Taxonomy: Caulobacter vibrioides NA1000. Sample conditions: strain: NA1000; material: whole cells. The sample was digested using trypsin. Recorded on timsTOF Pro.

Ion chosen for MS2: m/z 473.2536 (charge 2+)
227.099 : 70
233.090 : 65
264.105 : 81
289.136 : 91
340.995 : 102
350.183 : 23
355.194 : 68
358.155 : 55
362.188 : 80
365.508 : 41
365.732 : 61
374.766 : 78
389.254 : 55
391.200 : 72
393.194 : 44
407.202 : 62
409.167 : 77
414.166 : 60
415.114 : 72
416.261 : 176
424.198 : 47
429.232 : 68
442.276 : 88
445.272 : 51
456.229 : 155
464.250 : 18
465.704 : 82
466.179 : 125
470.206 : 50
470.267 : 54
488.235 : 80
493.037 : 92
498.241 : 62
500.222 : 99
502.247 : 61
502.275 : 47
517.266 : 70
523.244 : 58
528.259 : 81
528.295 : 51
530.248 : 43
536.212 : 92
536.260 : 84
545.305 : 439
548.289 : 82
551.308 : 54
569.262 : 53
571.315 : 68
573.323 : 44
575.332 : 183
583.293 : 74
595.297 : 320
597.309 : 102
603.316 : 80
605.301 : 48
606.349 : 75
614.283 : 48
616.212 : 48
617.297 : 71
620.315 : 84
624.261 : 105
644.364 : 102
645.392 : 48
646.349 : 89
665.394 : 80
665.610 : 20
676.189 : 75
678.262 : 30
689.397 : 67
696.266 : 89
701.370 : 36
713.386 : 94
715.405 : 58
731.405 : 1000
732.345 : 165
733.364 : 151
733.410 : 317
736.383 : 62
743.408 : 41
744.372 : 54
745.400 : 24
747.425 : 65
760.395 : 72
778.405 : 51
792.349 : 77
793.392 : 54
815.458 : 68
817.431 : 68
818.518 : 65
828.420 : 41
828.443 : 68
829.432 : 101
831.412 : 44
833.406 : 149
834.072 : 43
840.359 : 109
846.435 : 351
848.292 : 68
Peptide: VDSVELQR
Confidence: 99%
Modified residues: none; Formula: C39H68N12O15; Monoisotopic mass: 944.4927 Da; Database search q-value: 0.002; Protein: non-specific protein-tyrosine kinase (CCNA_00163, A0A0H3C4L4); Measured neutral mass: 944.493 Da; Peptide ends: one end was not made by the enzyme; Stretches of unproven order: L6-R8
Fragment matches: y(3) (416.261); y(4) (545.305); y(5) (644.364); y(6) (731.405); y(7) (846.435); b(5) (530.248); y(6)-H2O (713.386); y(7)-H2O (828.420); p-H2O²⁺ (464.250); internal SVEL (429.232)